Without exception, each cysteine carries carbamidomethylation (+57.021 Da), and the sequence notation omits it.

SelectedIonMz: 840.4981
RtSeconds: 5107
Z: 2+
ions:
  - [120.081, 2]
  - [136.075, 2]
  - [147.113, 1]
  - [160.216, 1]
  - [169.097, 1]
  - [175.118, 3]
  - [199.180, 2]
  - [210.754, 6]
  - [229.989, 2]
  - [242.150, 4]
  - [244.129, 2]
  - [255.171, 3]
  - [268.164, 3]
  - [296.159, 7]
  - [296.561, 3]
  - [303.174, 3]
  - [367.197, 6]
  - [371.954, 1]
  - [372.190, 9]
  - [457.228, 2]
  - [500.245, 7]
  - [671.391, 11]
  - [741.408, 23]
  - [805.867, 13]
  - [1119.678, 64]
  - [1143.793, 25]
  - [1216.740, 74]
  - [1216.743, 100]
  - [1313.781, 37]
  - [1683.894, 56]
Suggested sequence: [Gln->pyro-Glu]-QLAAPPPATAPALLPLR
How sure: fairly high, 90%
PTMs: cyclisation to pyroglutamate on the N-terminus
Calculated mass: 1678.9770 Da
Explained intensity: 42%
Cleavages seen: 5 of 16
Protein's organism: Chlamydomonas reinhardtii
Ions assigned: 169.097 AP internal; 175.118 y1; 244.129 ATA internal; 268.164 a3; 296.159 b3; 367.197 b4; 1119.678 y11; 1216.740 y12; 1313.781 y13

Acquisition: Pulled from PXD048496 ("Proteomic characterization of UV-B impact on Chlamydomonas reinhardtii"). The material is from Chlamydomonas reinhardtii. The sample: material: cells, membrane-enriched pellet; treatment: control (UV-B blocked); time: 16 h; medium: High Salt Medium. Digestion of the proteins employed trypsin. The peptides were measured on Q Exactive HF.